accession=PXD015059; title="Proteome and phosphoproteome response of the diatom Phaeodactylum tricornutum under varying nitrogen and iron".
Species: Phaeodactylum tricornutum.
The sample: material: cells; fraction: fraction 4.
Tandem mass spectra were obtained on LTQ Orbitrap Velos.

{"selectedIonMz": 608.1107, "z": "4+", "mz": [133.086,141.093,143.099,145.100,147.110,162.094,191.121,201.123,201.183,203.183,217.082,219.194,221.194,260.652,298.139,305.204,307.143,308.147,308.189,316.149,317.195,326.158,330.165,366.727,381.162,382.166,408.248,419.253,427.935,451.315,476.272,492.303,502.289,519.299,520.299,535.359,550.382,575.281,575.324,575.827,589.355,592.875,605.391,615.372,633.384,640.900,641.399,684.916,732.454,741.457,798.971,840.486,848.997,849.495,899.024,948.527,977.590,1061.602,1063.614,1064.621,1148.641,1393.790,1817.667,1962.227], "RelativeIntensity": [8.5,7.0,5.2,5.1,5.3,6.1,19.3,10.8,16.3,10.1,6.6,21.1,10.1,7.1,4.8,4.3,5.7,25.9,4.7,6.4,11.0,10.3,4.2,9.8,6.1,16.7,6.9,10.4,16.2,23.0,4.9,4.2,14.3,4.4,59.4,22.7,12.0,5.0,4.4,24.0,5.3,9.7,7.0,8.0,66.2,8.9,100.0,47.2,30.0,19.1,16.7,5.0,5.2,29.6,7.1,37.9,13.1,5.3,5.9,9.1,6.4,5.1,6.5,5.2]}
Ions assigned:
451.32	y1 +K[iTRAQ8plex]
550.38	y2 +V
535.36	y4^2+ +SK[iTRAQ8plex]
592.88	y5^2+ +D
641.40	y6^2+ +P
427.94	y6^3+
684.92	y7^2+ +S
741.46	y8^2+ +L
798.97	y9^2+ +D
849.50	y10^2+ +T
899.02	y11^2+ +V
419.25	b1 +[iTRAQ8plex]-N
520.30	b2 +T
633.38	b3 +L
732.45	b4 +V
948.53	b6 +TD
1061.60	b7 +L
1148.64	b8 +S
840.49	y10-H2O^2+
502.29	b2-H2O
615.37	b3-H2O
492.30	a2
605.39	a3
201.12	internal-VT
217.08	internal-TD
298.14	internal-VTD-H2O
316.15	internal-VTD
330.17	internal-TDL
Best hit: [iTRAQ8plex]-NTLVTDLSPDSK[iTRAQ8plex]VK[iTRAQ8plex]
Confidence: very strong, 99%
Modified residues: an iTRAQ 8-plex tag on the N-terminus, an iTRAQ 8-plex tag on K12 and an iTRAQ 8-plex tag on K14 | Formula: C86[13C]21H185N26[15N]3O33 | Theoretical neutral mass: 2428.4305 Da | Backbone bonds with an ion: 12 of 13